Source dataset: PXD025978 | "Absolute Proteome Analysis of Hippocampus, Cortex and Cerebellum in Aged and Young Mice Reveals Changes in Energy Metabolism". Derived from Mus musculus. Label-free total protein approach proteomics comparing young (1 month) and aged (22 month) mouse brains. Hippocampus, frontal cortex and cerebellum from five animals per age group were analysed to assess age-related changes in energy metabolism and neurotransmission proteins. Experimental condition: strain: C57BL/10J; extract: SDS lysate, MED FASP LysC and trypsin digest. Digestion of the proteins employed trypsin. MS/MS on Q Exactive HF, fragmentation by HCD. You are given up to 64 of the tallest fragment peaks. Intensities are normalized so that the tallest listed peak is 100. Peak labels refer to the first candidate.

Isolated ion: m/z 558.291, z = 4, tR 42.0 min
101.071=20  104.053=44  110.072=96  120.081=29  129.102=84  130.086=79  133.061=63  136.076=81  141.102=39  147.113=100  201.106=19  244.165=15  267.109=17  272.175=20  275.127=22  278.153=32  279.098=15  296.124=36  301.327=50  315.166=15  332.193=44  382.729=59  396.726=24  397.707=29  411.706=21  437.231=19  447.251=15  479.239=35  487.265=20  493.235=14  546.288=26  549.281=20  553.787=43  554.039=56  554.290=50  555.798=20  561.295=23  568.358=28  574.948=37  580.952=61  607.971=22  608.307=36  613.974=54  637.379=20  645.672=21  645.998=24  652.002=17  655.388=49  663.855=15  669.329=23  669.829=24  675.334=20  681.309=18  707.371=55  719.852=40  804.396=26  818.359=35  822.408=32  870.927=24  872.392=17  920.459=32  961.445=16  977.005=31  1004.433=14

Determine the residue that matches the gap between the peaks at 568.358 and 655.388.
The spacing comes out at 87.030. That corresponds to serine (S), residue mass 87.032.

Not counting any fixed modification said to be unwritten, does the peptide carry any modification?
No modification to report.

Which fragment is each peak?
147.113,y1
278.153,y2
561.295,y9²⁺
669.329,y11²⁺
719.852,y12²⁺
568.358,b5
655.388,b6
396.726,b7²⁺
447.251,b8²⁺
870.927,b15²⁺
580.952,b15³⁺
920.459,b16²⁺
613.974,b16³⁺
977.005,b17²⁺
129.102,y1-H2O
130.086,y1-NH3
487.265,y8-NH3²⁺
637.379,b6-H2O
546.288,b10-H2O²⁺
553.787,precursor-H2O⁴⁺
554.039,precursor-NH3⁴⁺
101.071,immonium Q
104.053,immonium M
110.072,immonium H
554.290,precursor-NH3⁴⁺ isotope
669.829,y11²⁺ isotope

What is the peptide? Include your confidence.
IRQGLSHTTDMQTRDVLMK, near certain

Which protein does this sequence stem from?
Phospholipid-transporting ATPase IB (Atp8a2, P98200), residues 175 to 193.

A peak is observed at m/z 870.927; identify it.
m/z 870.927 represents b15²⁺, namely the first 15 residues (IRQGLSHTTDMQTRD), charge 2+.